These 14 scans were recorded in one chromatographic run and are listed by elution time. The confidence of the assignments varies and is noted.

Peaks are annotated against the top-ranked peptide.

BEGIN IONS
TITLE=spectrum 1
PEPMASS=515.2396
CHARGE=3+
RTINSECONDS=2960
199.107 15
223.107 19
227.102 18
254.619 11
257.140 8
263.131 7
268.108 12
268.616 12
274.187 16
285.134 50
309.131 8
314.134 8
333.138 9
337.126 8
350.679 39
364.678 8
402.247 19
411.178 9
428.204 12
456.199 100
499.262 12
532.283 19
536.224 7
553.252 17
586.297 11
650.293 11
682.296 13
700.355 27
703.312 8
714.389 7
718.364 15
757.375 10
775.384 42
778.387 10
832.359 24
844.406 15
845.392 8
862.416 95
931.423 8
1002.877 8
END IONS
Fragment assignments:
b4+: 456.199
y7+: 862.416
b2+: 285.134
y6+: 775.384
y3+: 402.247
int(PE): 227.102
b5+: 553.252
y2+: 274.187
y7-H2O+: 844.406
int(PE-CO): 199.107
y5+: 718.364
b6+: 682.296
y4-NH3+: 499.262
b5-NH3++: 268.616
a4+: 428.204
b6-NH3++: 333.138
int(PES): 314.134
a2+: 257.140
int(HGN): 309.131
y7-NH3+: 845.392
b5-NH3+: 536.224
Best candidate: FHGNPESGW(+15.99)NQVR [65%]
Observed mass: 1542.697 Da

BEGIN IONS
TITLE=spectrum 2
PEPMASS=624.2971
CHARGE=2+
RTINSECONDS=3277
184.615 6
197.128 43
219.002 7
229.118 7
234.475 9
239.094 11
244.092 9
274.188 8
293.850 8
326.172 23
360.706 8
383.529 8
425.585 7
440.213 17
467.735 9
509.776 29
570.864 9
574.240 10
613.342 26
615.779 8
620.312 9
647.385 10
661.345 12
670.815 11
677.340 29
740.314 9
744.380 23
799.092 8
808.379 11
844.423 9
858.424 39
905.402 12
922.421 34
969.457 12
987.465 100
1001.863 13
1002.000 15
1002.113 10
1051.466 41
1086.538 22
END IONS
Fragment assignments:
y9-CH4SO+: 987.465
b2+: 197.128
y9+: 1051.466
y8-CH4SO+: 858.424
y8+: 922.421
y6+: 677.340
y6-CH4SO+: 613.342
y7-CH4SO+: 744.380
b3+: 326.172
y10-CH4SO+: 1086.538
b4+: 440.213
y8-NH3+: 905.402
y7+: 808.379
y5+: 620.312
precursor-NH3++: 615.779
y2+: 274.188
Best candidate: PVENMGAQM(+15.99)VR [90%] / PVENM(+15.99)GAQMVR [10%]
The fragments leave the site open.
Elemental formula: C50H86N16O17S2; Mass error: -0.1 ppm; Bond coverage: 6 of 10; From protein: Chaperonin GroEL (groEL, Q8KF02); Observed mass: 1246.580 Da

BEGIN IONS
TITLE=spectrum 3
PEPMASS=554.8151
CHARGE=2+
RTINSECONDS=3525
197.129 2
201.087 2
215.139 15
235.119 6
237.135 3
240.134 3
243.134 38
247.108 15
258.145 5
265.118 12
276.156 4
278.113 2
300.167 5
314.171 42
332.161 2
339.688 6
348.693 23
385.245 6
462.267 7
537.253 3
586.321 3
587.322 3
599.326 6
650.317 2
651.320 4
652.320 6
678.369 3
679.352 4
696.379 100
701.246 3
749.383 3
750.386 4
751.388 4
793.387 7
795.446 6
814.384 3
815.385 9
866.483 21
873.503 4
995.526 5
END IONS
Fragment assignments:
y6+: 696.379
b3+: 314.171
b2+: 243.134
y6++: 348.693
y8+: 866.483
a2+: 215.139
y4+: 462.267
int(PH): 235.119
y6-H2O++: 339.688
y5+: 599.326
y7+: 795.446
y9+: 995.526
y5++: 300.167
y6-NH3+: 679.352
y6-H2O+: 678.369
int(VP): 197.129
int(EA): 201.087
Best candidate: LEAVPHTSVR [90%]
Elemental formula: C48H81N15O15; Mass error: +10.8 ppm; Bond coverage: 6 of 9; From protein: DnaK suppressor protein, putative (CT0312, Q8KFL4); Observed mass: 1107.616 Da

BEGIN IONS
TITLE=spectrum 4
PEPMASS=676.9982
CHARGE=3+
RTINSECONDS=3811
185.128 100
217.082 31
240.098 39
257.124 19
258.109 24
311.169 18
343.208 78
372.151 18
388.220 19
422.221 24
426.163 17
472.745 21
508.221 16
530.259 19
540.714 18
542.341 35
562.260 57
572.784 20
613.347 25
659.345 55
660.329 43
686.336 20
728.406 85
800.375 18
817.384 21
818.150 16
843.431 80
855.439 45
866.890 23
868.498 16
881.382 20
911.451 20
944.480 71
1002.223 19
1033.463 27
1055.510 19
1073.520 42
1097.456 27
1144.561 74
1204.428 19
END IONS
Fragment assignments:
b2+: 185.128
y7+: 728.406
y8+: 843.431
y3+: 343.208
y11+: 1144.561
y9+: 944.480
y10+: 1073.520
int(GEA-H2O): 240.098
y5+: 542.341
int(DT): 217.082
y8++: 422.221
int(GEA): 258.109
y9++: 472.745
y11++: 572.784
y10-H2O+: 1055.510
int(QQ): 257.124
int(DQQ): 372.151
y15-NH3++: 800.375
Best candidate: ALLDTDQQAETN(+0.98)GEAKPAR [90%]
Elemental formula: C83H137N25O34; Mass error: -1.6 ppm; Bond coverage: 8 of 18; From protein: Polyribonucleotide nucleotidyltransferase (pnp, Q8KBY3); Observed mass: 2027.973 Da

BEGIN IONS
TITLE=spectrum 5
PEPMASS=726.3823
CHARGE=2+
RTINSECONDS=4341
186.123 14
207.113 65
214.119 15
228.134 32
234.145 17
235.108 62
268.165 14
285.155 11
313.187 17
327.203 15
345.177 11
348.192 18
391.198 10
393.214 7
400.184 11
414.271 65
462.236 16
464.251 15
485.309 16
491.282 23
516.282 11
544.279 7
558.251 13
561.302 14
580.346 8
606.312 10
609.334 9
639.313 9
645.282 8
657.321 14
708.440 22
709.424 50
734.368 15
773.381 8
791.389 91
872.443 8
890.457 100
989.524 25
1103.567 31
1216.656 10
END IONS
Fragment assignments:
y9+: 890.457
y8+: 791.389
a2+: 207.113
b2+: 235.108
int(LN): 228.134
y11+: 1103.567
y10+: 989.524
y4+: 491.282
b3+: 348.192
int(NVV): 313.187
y2+: 234.145
b4+: 462.236
int(NV): 214.119
int(LNV): 327.203
y7+: 734.368
b5+: 561.302
int(NV-CO): 186.123
int(VGGA): 285.155
y3-H2O+: 345.177
y12+: 1216.656
int(YLN): 391.198
y5+: 606.312
y8-H2O+: 773.381
y9-H2O+: 872.443
b5-NH3+: 544.279
Best candidate: AYLNVVGGADKESK picked at isotope +1 [99%]
Elemental formula: C63H103N17O22; Bond coverage: 9 of 13; From protein: PPC domain-containing protein (CT0707, Q8KEI2); Observed mass: 1450.750 Da (M+1 peak)

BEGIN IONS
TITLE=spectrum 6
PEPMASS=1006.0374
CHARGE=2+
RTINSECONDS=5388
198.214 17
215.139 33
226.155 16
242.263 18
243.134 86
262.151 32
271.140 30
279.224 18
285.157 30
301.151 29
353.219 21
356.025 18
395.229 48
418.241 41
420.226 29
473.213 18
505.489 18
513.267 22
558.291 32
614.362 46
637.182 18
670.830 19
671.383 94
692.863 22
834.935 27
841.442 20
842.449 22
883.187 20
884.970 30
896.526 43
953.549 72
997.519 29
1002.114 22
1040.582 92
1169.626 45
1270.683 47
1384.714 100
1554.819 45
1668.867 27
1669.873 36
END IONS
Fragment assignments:
y14+: 1384.714
y7+: 671.383
y11+: 1040.582
b2+: 243.134
y10+: 953.549
y13+: 1270.683
y6+: 614.362
y12+: 1169.626
y16+: 1554.819
y9+: 896.526
y4+: 418.241
y17+ iso1: 1669.873
a2+: 215.139
y2+: 262.151
int(NGL): 285.157
int(VNG): 271.140
y17++: 834.935
y17+: 1668.867
b5+: 513.267
y14++: 692.863
b8+ iso1: 842.449
int(PVGV): 353.219
b8+: 841.442
int(PK): 226.155
Best candidate: IEVNGLNTESGPKGPVGVSR picked at isotope +1 [99%]
Elemental formula: C85H144N26O30; Bond coverage: 14 of 19; From protein: Bacteriochlorophyll a protein (fmoA, Q46393); Observed mass: 2010.060 Da (M+1 peak)

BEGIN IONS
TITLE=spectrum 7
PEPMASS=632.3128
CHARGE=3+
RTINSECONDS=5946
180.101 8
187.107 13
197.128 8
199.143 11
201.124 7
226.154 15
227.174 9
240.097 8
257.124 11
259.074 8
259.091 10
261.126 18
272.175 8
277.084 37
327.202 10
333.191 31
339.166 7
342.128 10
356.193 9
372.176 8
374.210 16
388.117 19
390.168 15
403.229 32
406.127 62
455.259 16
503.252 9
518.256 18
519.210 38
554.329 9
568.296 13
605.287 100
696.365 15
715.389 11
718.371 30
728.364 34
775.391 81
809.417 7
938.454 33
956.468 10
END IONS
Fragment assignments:
y5+: 605.287
y7+: 775.391
y8+: 938.454
y3+: 403.229
y6+: 718.371
y4+: 518.256
b4+: 455.259
int(QQ): 257.124
b2+: 199.143
b9+: 956.468
b3+: 327.202
b5+: 554.329
int(VQQ): 356.193
b8-H2O+: 809.417
int(IS): 201.124
Best candidate: VVQQVDSAEYGISDIDR picked at isotope +1 [99%]
Elemental formula: C80H128N22O31; Bond coverage: 10 of 16; From protein: magnesium chelatase (CT1955, H2VFJ5); Observed mass: 1893.917 Da (M+1 peak)

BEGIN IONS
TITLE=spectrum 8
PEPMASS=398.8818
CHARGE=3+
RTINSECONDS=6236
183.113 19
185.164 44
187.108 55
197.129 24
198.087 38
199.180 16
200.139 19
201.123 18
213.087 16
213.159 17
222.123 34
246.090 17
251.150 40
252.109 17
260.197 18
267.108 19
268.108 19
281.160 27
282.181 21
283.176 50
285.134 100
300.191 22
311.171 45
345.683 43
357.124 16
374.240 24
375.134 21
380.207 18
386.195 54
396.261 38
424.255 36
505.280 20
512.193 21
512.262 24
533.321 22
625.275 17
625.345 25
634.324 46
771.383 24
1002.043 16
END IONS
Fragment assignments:
y6++: 386.195
a4+: 283.176
y5+: 634.324
b4+: 311.171
b7++: 345.683
b3+: 198.087
a5+: 396.261
b5+: 424.255
b6++: 281.160
y3+: 374.240
y6+: 771.383
int(EMN): 375.134
int(HEMN): 512.193
y4+: 505.280
y2+: 260.197
int(EMN-H2O): 357.124
Best candidate: GT(-18.01)GLLHEMNLK [80%]
Observed mass: 1193.624 Da

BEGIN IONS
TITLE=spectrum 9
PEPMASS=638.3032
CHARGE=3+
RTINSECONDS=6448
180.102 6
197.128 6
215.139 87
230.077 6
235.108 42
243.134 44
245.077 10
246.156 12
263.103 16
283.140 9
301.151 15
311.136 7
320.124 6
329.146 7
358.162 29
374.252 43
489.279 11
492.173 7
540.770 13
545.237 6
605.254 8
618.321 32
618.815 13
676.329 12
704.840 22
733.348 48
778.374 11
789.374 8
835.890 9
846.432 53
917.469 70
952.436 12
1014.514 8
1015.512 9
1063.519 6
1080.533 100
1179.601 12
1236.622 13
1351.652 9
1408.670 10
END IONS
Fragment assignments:
y9+: 1080.533
a2+: 215.139
y8+: 917.469
y7+: 846.432
y6+: 733.348
b2+: 243.134
y3+: 374.252
int(YA): 235.108
y5+: 618.321
b3+: 358.162
y13++: 704.840
int(DF): 263.103
y5-NH3++: 301.151
y11++: 618.815
y11+: 1236.622
y9++: 540.770
y12++: 676.329
y10+: 1179.601
y4+: 489.279
y14++: 778.374
int(ED): 245.077
y13+: 1408.670
y15++: 835.890
y12+: 1351.652
int(GN(+0.98)GV): 329.146
int(DFG): 320.124
int(GN(+0.98)G): 230.077
Best candidate: LEDFGN(+0.98)GVYALDEDARK [99%]
Elemental formula: C83H125N21O31; Mass error: +1.4 ppm; Bond coverage: 13 of 16; From protein: L-cysteine S-thiosulfotransferase subunit SoxA (soxA, Q8KDM7); Observed mass: 1911.888 Da

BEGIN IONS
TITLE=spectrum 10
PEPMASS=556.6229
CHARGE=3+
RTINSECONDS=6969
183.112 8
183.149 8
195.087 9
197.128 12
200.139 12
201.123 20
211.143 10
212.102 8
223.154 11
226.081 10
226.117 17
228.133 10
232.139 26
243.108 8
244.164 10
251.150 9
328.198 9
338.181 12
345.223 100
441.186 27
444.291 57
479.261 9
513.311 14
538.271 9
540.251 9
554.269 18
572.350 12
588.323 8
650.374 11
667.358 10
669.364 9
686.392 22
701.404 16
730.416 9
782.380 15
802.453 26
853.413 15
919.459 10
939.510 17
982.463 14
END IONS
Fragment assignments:
y3+: 345.223
y4+: 444.291
b3+: 441.186
y2+: 232.139
y6+: 686.392
b4+: 554.269
b6+: 782.380
b7+: 853.413
b8+: 982.463
y5+: 572.350
int(QV-CO): 200.139
int(HI-CO): 223.154
int(QV): 228.133
b5+: 667.358
int(HI): 251.150
int(HIID): 479.261
y6-NH3+: 669.364
y3-NH3+: 328.198
int(NQ): 243.108
Best candidate: TW(+15.99)HIIDAENQVLGR [70%]
Observed mass: 1666.847 Da

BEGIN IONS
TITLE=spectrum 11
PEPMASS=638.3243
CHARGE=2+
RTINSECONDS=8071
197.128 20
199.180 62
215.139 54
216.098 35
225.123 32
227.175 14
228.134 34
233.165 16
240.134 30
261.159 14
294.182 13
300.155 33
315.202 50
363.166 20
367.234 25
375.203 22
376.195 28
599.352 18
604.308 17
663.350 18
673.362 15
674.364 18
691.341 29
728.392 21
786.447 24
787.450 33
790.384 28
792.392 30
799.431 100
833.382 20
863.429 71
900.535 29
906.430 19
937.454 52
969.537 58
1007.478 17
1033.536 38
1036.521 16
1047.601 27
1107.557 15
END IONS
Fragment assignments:
y7+: 937.454
b3+: 240.134
y3+: 376.195
y6+: 790.384
y5+: 604.308
y8+: 1036.521
y9+: 1107.557
Best candidate: APAVFWLDSNR [90%]
Elemental formula: C59H86N16O16; Mass error: -5.3 ppm; Bond coverage: 6 of 10; From protein: Isocitrate dehydrogenase [NADP] (icd, Q8KFH5); Observed mass: 1274.634 Da

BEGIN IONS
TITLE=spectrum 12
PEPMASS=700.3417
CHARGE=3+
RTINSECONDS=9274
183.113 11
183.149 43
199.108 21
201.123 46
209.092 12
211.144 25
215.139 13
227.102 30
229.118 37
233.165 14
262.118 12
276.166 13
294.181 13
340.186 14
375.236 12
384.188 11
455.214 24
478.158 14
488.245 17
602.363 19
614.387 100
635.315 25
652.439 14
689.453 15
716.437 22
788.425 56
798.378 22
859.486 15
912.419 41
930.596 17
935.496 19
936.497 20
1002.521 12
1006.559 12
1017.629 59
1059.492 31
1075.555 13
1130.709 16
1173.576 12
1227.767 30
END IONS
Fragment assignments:
y7+: 788.425
a2+: 201.123
b2+: 229.118
int(PELD): 455.214
y8+ iso1: 936.497
y5+: 602.363
y8+: 935.496
int(LPE): 340.186
y10-CH4SO+: 1075.555
y2+: 276.166
y3+: 375.236
Best candidate: EVLPELDYGM(+15.99)FGENLVTR picked at isotope +1 [90%]
Elemental formula: C93H144N22O31S; Bond coverage: 6 of 17; From protein: MOSC domain-containing protein (CT1334, Q8KCS9); Observed mass: 2098.003 Da (M+1 peak)

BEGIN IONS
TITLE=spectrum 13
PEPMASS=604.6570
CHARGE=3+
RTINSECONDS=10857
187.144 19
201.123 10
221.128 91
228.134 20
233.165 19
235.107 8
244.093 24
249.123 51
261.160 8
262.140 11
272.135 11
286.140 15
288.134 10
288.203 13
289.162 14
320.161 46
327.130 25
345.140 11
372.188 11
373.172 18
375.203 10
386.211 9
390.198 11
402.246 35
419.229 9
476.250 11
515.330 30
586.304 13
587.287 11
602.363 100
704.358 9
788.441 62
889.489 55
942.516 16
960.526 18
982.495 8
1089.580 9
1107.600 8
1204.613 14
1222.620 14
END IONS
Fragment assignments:
y5+: 602.363
a2+: 221.128
y6+: 788.441
y7+: 889.489
b2+: 249.123
b3+: 320.161
y3+: 402.246
y4+: 515.330
int(LN): 228.134
y8+: 960.526
y8-H2O+: 942.516
int(GID): 286.140
y10-H2O+: 1204.613
y2+: 289.162
y10+: 1222.620
y2-NH3+: 272.135
b5+: 476.250
int(SL): 201.123
int(FAVG): 375.203
int(TW): 288.134
y9-H2O+: 1089.580
y6-NH3++: 386.211
b7+: 704.358
b4+: 419.229
y9+: 1107.600
Best candidate: TFAVGIDFATWSLLNR picked at isotope +1 [99%]
Elemental formula: C85H127N21O23; Bond coverage: 13 of 15; From protein: DUF1207 domain-containing protein (CT1801, Q8KBI6); Observed mass: 1810.949 Da (M+1 peak)

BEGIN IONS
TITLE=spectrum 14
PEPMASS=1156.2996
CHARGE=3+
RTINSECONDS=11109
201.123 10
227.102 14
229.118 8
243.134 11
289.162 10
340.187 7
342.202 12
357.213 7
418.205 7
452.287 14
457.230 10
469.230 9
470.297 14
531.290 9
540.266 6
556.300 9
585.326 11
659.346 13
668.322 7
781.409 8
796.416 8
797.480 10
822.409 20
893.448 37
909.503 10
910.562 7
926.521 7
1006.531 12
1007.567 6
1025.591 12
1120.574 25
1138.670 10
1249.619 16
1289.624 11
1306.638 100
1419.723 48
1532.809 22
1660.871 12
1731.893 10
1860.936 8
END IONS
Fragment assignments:
y11+: 1306.638
y12+: 1419.723
y7+: 893.448
y9+: 1120.574
y13+: 1532.809
y6+: 822.409
y10+: 1249.619
b4+: 470.297
int(PE): 227.102
b4-H2O+: 452.287
y5+: 659.346
int(VIE): 342.202
y8+: 1006.531
y14+: 1660.871
b9+: 1025.591
int(IE): 243.134
y11-NH3+: 1289.624
b5+: 585.326
y2+: 289.162
b10+: 1138.670
b7+: 797.480
y15+: 1731.893
a2+: 201.123
int(DVIE): 457.230
int(PEIE): 469.230
y4+: 531.290
b2+: 229.118
y16+: 1860.936
b3+: 357.213
y3+: 418.205
int(PEIEAQ): 668.322
b8+: 926.521
b3-NH3+: 340.187
int(PEIEA): 540.266
b9-H2O+: 1007.567
Best candidate: EVKIDVIEVIKPEIEAQLIGENIAYQLENR picked at isotope +1 [99%]
Elemental formula: C155H257N39O50; Bond coverage: 23 of 29; From protein: Small ribosomal subunit protein uS3 (rpsC, Q8KAH8); Observed mass: 3465.877 Da (M+1 peak)

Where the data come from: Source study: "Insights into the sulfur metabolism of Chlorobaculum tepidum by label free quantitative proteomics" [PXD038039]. This sample is of Chlorobaculum tepidum TLS origin. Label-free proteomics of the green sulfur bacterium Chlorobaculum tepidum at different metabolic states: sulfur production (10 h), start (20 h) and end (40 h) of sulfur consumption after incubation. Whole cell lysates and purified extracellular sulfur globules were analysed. Experimental condition: material: whole cell lysate; time: 40 hours post incubation. The digesting enzyme was trypsin. Fragmented by HCD.